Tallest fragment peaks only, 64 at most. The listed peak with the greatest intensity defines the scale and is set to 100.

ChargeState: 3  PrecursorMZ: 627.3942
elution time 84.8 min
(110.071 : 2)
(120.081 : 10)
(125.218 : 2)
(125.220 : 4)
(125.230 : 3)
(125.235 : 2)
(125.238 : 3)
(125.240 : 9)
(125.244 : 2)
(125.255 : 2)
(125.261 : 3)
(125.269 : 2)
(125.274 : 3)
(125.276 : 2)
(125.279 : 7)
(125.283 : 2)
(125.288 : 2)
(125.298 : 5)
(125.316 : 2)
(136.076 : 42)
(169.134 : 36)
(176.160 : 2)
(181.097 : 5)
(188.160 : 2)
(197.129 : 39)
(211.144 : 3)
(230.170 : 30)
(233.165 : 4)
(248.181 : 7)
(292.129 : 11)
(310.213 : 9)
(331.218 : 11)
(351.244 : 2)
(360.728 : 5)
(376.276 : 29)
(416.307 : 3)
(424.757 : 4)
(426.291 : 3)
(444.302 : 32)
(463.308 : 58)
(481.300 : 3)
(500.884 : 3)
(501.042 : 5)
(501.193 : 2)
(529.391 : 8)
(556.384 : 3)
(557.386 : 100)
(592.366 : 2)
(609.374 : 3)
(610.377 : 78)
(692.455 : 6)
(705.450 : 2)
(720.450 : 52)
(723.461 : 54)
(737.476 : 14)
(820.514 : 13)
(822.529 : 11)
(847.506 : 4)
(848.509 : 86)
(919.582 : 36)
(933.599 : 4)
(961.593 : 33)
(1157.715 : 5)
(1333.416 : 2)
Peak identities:
  376.276 y1+ +K[+229.1629]
  463.308 y2+ +S
  610.377 y3+ +F
  723.461 y4+ +I
  822.529 y5+ +V
  919.582 y6+ +P
  331.218 b1+ +[+229.1629]-T
  444.302 b2+ +L
  557.386 b3+ +I
  720.450 b4+ +Y
  848.509 b5+ +Q
  961.593 b6+ +L
  1157.715 b8+ +PV
  592.366 y3-H2O+
  705.450 y4-H2O+
  426.291 b2-H2O+
  416.307 a2+
  529.391 a3+
  692.455 a4+
  820.514 a5+
  933.599 a6+
  169.134 internal PV-CO
  197.129 internal PV
  211.144 internal LP
  292.129 internal YQ
  310.213 internal LPV
  120.081 imm F
  136.076 imm Y
  230.170 tag ion
Top candidate: [+229.1629]-TLIYQLPVIFSK[+229.1629]
Chance of being right: 99%
Mods: a TMT 6/10/11-plex tag on the N-terminus and a TMT 6/10/11-plex tag on K12 | Elemental formula: C86[13C]8H152N16[15N]2O21 | Explained intensity: 86% | Bonds covered: 11 of 11 | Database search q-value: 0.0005 | Protein match: Uncharacterized protein (ehd2b, A0A8C4ZGV8) | Protein positions: 334-345 | Taxon: Gadus morhua

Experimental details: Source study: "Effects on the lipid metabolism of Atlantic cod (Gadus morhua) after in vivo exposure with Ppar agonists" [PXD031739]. The biological source of the sample is Gadus morhua. Juvenile male Atlantic cod were injected with the Ppar agonists WY-14,643 or GW501516 at low and high dose, or with solvent control. Liver proteomics with TMT 10-plex labelling was used to study effects on lipid metabolism. Recorded for this sample: material: liver. Proteins were subjected to digestion with trypsin. Setup: Q Exactive, HCD.